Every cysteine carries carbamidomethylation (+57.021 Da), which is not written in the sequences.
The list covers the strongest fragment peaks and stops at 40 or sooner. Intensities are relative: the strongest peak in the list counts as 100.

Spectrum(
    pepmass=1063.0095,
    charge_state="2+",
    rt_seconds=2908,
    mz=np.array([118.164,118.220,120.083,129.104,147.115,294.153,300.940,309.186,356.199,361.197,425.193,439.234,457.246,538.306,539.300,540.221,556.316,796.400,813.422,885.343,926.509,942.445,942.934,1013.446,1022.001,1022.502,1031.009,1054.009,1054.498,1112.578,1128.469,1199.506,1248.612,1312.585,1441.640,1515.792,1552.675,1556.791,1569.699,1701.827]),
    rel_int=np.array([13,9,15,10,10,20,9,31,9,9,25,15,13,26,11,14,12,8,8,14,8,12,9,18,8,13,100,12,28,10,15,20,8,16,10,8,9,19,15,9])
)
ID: AGINTVQELADKSEEDMM[+15.9949]K
ID confidence: very likely
Next best: AGINTVQELADKSEEDM[+15.9949]MK (long shot)
Same sequence; the site is what is uncertain.
Modifications: oxidation on M18; Theoretical neutral mass: 2123.9715 Da; Precursor error: +15.5 ppm; Backbone bonds with an ion: 14 of 18; Source protein: DNA-directed RNA polymerase subunit alpha (rpoA, A0A1D2KUK9); Protein positions: 269-287; Stretches of unproven order: A1-I3, S13-E15
Identified fragments (best match):
* 147.115 = y1+
* 294.153 = y2+
* 425.193 = y3+
* 540.221 = y4+
* 885.343 = y7+
* 1013.446 = y8+
* 1128.469 = y9+
* 1199.506 = y10+
* 1312.585 = y11+
* 1441.640 = y12+
* 1569.699 = y13+
* 942.445 = y16++
* 356.199 = b4+
* 457.246 = b5+
* 556.316 = b6+
* 813.422 = b8+
* 926.509 = b9+
* 1112.578 = b11+
* 129.104 = y1-H2O+
* 361.197 = y3-CH4SO+
* 1552.675 = y13-NH3+
* 439.234 = b5-H2O+
* 538.306 = b6-H2O+
* 796.400 = b8-NH3+
* 1031.009 = precursor-CH4SO++
* 1054.009 = precursor-H2O++
* 1054.498 = precursor-NH3++

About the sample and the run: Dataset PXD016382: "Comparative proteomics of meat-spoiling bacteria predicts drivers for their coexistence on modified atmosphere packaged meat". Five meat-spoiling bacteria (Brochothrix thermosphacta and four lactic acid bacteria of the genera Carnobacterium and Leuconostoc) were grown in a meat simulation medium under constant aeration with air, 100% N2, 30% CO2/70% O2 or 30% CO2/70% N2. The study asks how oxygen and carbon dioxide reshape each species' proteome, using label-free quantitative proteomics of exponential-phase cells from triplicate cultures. Sample conditions: material: bacterial cells; medium: meat simulation medium; time: exponential growth phase. Cleaved with trypsin. The instrument was Q Exactive HF-X, and the fragmentation method was HCD.